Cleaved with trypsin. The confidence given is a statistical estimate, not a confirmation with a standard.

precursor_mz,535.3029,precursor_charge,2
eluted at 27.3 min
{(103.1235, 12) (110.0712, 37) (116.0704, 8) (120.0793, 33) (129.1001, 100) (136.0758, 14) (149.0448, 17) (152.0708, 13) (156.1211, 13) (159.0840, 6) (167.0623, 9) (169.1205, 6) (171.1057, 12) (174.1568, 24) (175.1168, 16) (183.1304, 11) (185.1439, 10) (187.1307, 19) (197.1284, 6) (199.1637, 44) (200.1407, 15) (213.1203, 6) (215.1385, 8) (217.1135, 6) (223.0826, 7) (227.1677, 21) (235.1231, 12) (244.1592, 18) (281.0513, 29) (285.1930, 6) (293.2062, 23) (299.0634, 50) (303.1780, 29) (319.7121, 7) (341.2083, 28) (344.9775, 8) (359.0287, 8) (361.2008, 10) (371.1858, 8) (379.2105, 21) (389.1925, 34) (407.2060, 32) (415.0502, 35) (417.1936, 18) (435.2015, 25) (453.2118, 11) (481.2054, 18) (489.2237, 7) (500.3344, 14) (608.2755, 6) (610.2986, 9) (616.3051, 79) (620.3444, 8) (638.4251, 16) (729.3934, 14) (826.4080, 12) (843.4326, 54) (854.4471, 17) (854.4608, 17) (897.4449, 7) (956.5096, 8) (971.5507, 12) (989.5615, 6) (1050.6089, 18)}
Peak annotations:
- y5, 616.31
- y7, 843.43
- y2, 303.18
- y1, 175.12
- y6, 729.39
- y7-NH3, 826.41
- y8, 956.51
Possible peptides:
1) ILNLPTDQR	0.50
2) LLNLPTDQR	0.50
Measured neutral mass: 1068.591 Da